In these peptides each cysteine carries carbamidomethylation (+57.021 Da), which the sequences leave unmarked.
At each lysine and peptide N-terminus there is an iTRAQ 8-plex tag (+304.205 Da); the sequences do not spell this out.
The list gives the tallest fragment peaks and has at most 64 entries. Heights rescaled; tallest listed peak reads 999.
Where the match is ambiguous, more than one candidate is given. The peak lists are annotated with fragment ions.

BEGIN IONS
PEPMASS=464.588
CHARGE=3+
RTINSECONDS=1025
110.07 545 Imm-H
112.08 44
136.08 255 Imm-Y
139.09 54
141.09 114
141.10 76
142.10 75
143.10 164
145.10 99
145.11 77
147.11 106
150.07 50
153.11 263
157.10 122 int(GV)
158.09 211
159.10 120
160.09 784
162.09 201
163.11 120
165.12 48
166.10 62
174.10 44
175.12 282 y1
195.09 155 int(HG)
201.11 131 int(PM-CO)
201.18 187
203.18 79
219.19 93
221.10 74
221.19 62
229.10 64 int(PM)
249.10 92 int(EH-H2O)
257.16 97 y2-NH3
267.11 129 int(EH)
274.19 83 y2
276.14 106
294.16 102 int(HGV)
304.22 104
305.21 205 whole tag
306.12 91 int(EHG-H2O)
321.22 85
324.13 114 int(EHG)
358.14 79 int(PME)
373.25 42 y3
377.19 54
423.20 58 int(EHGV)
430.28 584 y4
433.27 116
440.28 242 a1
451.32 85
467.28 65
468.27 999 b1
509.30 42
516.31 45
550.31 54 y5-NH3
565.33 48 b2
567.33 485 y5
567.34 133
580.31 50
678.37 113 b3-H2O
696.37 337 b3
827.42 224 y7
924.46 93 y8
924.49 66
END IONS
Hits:
  YPMEHGVVR, 90%
Modifications: only the fixed ones
Intensity explained: 58%
Source protein: Beta-centractin (Actr1b, Q8R5C5)
Neutral mass: 1390.742 Da

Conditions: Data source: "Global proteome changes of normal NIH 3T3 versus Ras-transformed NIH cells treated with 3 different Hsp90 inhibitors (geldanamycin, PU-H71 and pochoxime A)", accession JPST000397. The biological source of the sample is Mus musculus. Experimental condition: material: cultured fibroblast cells; time: 24 h treatment; medium: DMEM with 10% fetal bovine serum; mixed in run: normal NIH-3T3 and Ras-transformed NIH-3T3 cells treated with vehicle (DMSO), geldanamycin, PU-H71 or pochoxime A. Peptides were produced with trypsin as the protease. Instrument of acquisition: TripleTOF 5600.